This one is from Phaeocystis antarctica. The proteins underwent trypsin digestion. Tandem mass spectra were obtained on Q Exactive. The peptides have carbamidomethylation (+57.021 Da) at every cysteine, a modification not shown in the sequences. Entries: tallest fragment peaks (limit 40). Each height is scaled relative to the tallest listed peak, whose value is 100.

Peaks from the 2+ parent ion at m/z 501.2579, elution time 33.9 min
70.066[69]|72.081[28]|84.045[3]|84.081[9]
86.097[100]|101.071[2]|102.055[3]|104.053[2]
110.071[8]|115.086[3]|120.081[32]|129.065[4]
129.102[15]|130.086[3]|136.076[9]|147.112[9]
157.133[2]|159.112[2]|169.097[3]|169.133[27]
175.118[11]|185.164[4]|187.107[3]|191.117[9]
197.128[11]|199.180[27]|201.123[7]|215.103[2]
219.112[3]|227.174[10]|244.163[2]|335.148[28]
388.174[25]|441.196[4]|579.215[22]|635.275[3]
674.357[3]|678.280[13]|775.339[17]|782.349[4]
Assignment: LLPVEDCR
How sure: very strong
Alternative assignments: none
Explained intensity: 73%
Backbone bonds with an ion: 5 of 7
Measured neutral mass: 1000.501 Da
Residues whose order the peaks leave open: E5-D6
Explained peaks: 86.097 [Imm-L/I]; 70.066 [Imm-P]; 72.081 [Imm-V]; 335.148 [y2]; 169.133 [int(PV-CO)]; 199.180 [a2]; 388.174 [y6++]; 579.215 [y4]; 775.339 [y6]; 678.280 [y5]; 197.128 [int(PV)]; 175.118 [y1]; 227.174 [b2]; 441.196 [int(PVED)]; 102.055 [Imm-E]; 84.045 [Imm-E-H2O]